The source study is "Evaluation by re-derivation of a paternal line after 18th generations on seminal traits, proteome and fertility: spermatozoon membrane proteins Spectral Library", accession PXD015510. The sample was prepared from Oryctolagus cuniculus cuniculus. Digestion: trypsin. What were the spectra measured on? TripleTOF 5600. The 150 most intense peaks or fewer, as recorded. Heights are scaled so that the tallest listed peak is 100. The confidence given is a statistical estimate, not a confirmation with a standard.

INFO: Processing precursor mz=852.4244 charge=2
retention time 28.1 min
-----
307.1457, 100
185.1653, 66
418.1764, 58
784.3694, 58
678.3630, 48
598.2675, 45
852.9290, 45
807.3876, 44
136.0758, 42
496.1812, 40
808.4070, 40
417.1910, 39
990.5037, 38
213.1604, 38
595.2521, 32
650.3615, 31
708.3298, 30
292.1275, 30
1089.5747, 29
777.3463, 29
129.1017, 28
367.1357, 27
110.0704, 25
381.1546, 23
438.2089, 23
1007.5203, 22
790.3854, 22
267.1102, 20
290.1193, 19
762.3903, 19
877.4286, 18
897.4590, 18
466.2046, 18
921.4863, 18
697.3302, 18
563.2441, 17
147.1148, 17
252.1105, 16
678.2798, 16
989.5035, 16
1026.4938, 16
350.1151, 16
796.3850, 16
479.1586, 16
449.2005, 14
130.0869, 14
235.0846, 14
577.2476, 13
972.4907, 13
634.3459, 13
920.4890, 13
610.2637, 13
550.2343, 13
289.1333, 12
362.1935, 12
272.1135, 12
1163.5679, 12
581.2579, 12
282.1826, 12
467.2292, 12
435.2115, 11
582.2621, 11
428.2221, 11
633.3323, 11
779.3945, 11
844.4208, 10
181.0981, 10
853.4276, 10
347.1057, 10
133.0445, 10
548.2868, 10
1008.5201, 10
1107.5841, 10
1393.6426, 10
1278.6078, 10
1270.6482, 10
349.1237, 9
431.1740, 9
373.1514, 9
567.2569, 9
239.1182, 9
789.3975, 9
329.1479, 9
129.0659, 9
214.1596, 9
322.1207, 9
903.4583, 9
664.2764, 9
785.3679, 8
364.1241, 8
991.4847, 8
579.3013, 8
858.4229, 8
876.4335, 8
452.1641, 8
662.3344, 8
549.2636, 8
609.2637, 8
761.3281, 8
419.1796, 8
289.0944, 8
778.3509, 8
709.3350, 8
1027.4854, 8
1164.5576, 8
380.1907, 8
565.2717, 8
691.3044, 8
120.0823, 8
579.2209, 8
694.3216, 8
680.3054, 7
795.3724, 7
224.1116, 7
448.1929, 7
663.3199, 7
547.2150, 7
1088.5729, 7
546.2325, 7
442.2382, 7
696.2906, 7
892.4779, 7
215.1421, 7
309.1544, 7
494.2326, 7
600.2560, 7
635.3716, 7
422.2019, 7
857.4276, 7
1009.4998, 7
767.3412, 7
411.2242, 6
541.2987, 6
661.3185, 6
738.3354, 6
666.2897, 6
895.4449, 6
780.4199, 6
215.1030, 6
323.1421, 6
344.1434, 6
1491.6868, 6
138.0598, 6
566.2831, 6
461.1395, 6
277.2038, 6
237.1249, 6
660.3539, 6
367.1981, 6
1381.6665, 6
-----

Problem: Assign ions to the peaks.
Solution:
* 147.11 = y1 +K
* 307.15 = y2 +C[Carbamidomethyl]
* 435.21 = y3 +Q
* 598.27 = y4 +Y
* 697.33 = y5 +V
* 784.37 = y6 +S
* 897.46 = y7 +I
* 1026.49 = y8 +E
* 1163.57 = y9 +H
* 1491.69 = y12 +VDN
* 213.16 = b2 +LV
* 541.30 = b5 +VDN
* 678.36 = b6 +H
* 807.39 = b7 +E
* 920.49 = b8 +I
* 1007.52 = b9 +S
* 129.10 = y1-H2O
* 130.09 = y1-NH3
* 289.13 = y2-H2O
* 290.12 = y2-NH3
* 417.19 = y3-H2O
* 418.18 = y3-NH3
* 680.31 = y5-NH3
* 767.34 = y6-NH3
* 660.35 = b6-H2O
* 789.40 = b7-H2O
* 790.39 = b7-NH3
* 903.46 = b8-NH3
* 989.50 = b9-H2O
* 990.50 = b9-NH3
* 1088.57 = b10-H2O
* 1089.57 = b10-NH3
* 185.17 = a2
* 650.36 = a6
* 215.10 = internal-VD
* 252.11 = internal-NH
* 267.11 = internal-HE
* 329.15 = internal-VDN
* 367.14 = internal-DNH
* 381.15 = internal-NHE
* 452.16 = internal-YQC[Carbamidomethyl]
* 466.20 = internal-VDNH
* 467.23 = internal-HEIS
* 496.18 = internal-DNHE
* 110.07 = Imm-H
* 133.04 = Imm-C(cam)
* 136.08 = Imm-Y
* 419.18 = y3-NH3 13C
* 785.37 = y6 13C
* 1008.52 = b9 13C

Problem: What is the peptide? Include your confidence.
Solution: LVVDNHEISVYQC[Carbamidomethyl]K 0.99

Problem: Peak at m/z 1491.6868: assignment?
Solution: That's y12 at m/z 1491.6868, in other words the last 12 residues (VDNHEISVYQCK), charge 1+.

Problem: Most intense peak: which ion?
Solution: That peak, m/z 307.1457, is y2: the last 2 residues (CK), charge 1+.

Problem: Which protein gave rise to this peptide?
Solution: Glyceraldehyde-3-phosphate dehydrogenase, testis-specific (GAPDHS, A0A5F9C381), residues 178 to 191.